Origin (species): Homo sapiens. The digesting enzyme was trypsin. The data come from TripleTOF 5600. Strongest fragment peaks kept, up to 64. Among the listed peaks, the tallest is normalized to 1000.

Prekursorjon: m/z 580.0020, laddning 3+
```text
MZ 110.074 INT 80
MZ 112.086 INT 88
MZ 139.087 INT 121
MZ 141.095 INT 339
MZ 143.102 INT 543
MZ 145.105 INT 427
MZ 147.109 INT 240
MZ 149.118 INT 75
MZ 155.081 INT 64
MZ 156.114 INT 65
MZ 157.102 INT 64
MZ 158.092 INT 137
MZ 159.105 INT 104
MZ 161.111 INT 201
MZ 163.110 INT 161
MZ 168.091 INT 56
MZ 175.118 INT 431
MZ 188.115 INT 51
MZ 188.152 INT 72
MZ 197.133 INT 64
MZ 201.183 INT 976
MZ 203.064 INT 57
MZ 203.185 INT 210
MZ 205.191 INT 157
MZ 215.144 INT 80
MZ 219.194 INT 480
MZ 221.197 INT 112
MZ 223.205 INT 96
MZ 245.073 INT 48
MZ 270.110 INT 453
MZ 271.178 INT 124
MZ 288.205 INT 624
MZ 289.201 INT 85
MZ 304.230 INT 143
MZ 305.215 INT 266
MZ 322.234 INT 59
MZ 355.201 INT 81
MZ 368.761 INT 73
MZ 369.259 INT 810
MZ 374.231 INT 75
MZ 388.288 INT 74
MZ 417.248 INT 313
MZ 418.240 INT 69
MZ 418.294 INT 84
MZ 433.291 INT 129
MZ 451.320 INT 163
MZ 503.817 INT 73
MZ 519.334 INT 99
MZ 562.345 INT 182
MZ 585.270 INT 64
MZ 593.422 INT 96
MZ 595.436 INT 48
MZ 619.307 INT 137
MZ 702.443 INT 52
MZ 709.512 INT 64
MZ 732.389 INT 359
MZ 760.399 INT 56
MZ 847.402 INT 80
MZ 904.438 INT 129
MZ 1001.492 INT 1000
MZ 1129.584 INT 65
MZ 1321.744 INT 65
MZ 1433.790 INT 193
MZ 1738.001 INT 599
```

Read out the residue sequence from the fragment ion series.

A neutral mass of 1736.984 Da follows from the precursor at m/z 580.0020 with charge 3+.

y series (read from the C-terminus; start 19.018, water plus a proton):
y1 175.118: +156.100 = R
y2 288.205: +113.087 = L/I
y3 417.248: +129.043 = E
y5 619.307: +202.059 = tentatively A + M, or D + S, order unknown
y6 732.389: +113.082 = L/I
y7 847.402: +115.013 = D
y8 904.438: +57.036 = G
y9 1001.492: +97.054 = P
Step from the last y ion to MH+: 736.50 = K(+304.21) with the terminal +304.21

Partial sequence: (itraq8)-K(itraq8)PGDL(202.059 Da)ELR. Any L could be I.

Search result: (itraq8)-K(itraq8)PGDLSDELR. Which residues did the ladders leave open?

Gap 202.059 -> SD (202.059)
Whole peptide: calculated 1736.988 Da, measured 1736.984.

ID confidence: 99%
Identified fragments: 175.118 -> y1+ +R | 288.205 -> y2+ +L | 417.248 -> y3+ +E | 619.307 -> y5+ +SD | 732.389 -> y6+ +L | 847.402 -> y7+ +D | 904.438 -> y8+ +G | 1001.492 -> y9+ +P | 369.259 -> b1++ +(itraq8)-K(itraq8) | 503.817 -> b4++ +PGD | 1321.744 -> b7+ +LSD | 158.092 -> y1-NH3+ | 271.178 -> y2-NH3+ | 1433.790 -> b8-NH3+ | 709.512 -> a1+ | 1738.001 -> parent+ | 270.110 -> PGD internal | 112.086 -> imm. R-NH3 | 305.215 -> intact tag